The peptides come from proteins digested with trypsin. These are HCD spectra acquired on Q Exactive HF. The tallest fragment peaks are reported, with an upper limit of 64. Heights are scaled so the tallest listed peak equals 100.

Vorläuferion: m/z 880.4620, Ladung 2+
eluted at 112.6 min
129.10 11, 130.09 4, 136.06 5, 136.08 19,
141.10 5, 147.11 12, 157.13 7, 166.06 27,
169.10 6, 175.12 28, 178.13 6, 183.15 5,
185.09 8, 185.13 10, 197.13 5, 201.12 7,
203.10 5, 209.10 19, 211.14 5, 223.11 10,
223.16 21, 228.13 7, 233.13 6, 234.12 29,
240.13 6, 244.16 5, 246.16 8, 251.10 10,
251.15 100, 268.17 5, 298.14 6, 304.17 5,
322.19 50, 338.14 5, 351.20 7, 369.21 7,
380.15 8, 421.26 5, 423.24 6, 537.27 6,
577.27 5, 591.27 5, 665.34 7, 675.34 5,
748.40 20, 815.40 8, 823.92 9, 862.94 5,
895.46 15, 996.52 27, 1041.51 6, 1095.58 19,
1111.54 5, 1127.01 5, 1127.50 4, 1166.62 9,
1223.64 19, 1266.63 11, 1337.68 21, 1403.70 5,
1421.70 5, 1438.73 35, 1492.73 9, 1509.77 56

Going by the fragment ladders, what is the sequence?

The precursor at m/z 880.4620, charge 2+, has a neutral mass of 1758.909 Da.

y fragments, read from the C-terminus, starting with one water and one proton (19.018):
y1 175.12: +156.10 = R
y3 421.26: +246.14 = possibly F + V
y? 748.40: +327.14 = a gap of unknown composition
y? 895.46: +147.06 = F
y? 996.52: +101.06 = T
y? 1095.58: +99.06 = V
y? 1166.62: +71.04 = A
y? 1223.64: +57.02 = G
y? 1337.68: +114.04 = N
y? 1509.77: +172.09 = possibly A + T
From the last y ion up to MH+: 250.15 = possibly H + L/I

b ladder, read from the N-terminal end, beginning with a proton (1.007):
b2 251.15: +250.14 = possibly H + L/I
b3 322.19: +71.04 = A
b4 423.24: +101.05 = T
b5 537.27: +114.03 = N
b? 665.34: +128.07 = possibly Q, or A + G
b? 1438.73: +773.39 = a gap of unknown composition
Mass difference, last b ion to MH+ minus H2O: 303.18 = possibly F + R

Given the precursor mass, the b ion at 1438.73 and the y ion at 421.26 break bonds that are 99.07 apart: V
Given the precursor mass, the b ion at 1438.73 and the y ion at 175.12 break bonds that are 147.07 apart: F

The steps fix (250.14 Da)ATNGAVTF(327.14 Da)VFR, where a mass stands for residues that they leave open.

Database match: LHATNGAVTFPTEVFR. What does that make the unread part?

Gap 250.14 -> LH (250.143)
Gap 327.14 -> PTE (327.143)
The peptide's calculated mass is 1758.905 Da.

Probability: 99%
Peak assignments: b2 (251.15), y14 (1509.77), b3 (322.19), b14 (1438.73), y1 (175.12), y8 (996.52), y12 (1337.68), a2 (223.16), y6 (748.40), y11 (1223.64), y9 (1095.58), internal-HA (209.10), y7 (895.46), y10 (1166.62), y15 2+ (823.92), y14-NH3 (1492.73), y15-NH3 2+ (815.40), internal-GAV (228.13), internal-VT (201.12), b7 (665.34), b4 (423.24), b5 (537.27), y3 (421.26), b3-H2O (304.17), b14-NH3 (1421.70), b6-NH3 (577.27)